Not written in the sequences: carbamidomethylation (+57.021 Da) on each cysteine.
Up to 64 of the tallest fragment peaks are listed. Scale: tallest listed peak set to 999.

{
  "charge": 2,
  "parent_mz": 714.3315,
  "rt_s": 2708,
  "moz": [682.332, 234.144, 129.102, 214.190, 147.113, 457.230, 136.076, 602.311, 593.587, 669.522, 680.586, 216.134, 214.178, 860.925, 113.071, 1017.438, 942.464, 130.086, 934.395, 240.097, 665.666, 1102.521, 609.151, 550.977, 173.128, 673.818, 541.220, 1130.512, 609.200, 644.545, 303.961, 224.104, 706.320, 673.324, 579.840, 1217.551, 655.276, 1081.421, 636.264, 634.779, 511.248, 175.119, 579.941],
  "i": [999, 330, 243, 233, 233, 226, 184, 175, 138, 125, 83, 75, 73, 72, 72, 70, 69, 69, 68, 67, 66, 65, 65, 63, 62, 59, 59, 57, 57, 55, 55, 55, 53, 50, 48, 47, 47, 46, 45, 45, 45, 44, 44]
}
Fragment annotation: 129.102 is y(1)-H2O, 130.086 is y(1)-NH3, 136.076 is immonium Y, 147.113 is y(1), 216.134 is y(2)-H2O, 234.144 is y(2), 457.230 is b(3), 541.220 is b(8)^2, 682.332 is precursor-CH4SO^2, 934.395 is b(7), 1017.438 is b(8)-CH4SO, 1130.512 is b(9)-CH4SO, 1217.551 is b(10)-CH4SO
ID: NWRPYCGM(+15.99)LSK
Certainty: 0.99
Mods: oxidation on M8
Theoretical neutral mass: 1426.6486 Da
Mass error: -0.1 ppm
Matched intensity: 55%
Species: Mus musculus
Observed mass: 1426.648 Da
Order taken from the database: N1-R3, P4-G7

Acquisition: The sample analysed here came from Mus musculus. The study seeks RNA-binding proteins that prefer m6A-modified RNA, using a biotinylated RNA bait from a known m6A site in the Dlg4 (PSD-95) mRNA 3'-UTR. Lysates of a mouse hippocampal cell line were pulled down with m6A-RNA, unmodified A-RNA or no RNA, and the eluates were compared by proteomics. Sample details: strain: mHippoE-2; material: hippocampal cell line lysate; extract: RNA pulldown, streptavidin-agarose, biotin elution. Proteolysis was carried out with trypsin. Measurements were performed with Q Exactive HF as the instrument.